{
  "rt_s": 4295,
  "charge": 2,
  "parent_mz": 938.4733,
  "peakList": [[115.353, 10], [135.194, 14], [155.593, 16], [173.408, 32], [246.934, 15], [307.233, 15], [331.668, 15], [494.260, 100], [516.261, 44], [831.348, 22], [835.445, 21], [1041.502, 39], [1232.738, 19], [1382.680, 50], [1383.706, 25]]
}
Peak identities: y4 = 494.260; y7 +PML = 835.445; b4 = 516.261; b9 = 1041.502; b12 +PML = 1382.680
Proposed peptide: RLMDGEEPLPMLPSYK
Confidence: 60%
Measured neutral mass: 1874.932 Da

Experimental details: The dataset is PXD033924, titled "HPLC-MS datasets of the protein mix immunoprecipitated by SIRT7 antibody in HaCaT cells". organism=Homo sapiens. The study asks which proteins interact with the deacetylase SIRT7 in human keratinocytes, as part of work on how resveratrol protects skin from radiation injury. SIRT7 was immunoprecipitated from HaCaT cells without irradiation or after 8 Gy X-ray irradiation, and the co-precipitated proteins were identified by LC-MS/MS. Recorded for this sample: strain: HaCaT; material: keratinocyte cell lysate; medium: DMEM with 10% fetal bovine serum. Digestion of the proteins employed trypsin. Note that the data were acquired on Orbitrap Fusion with HCD fragmentation.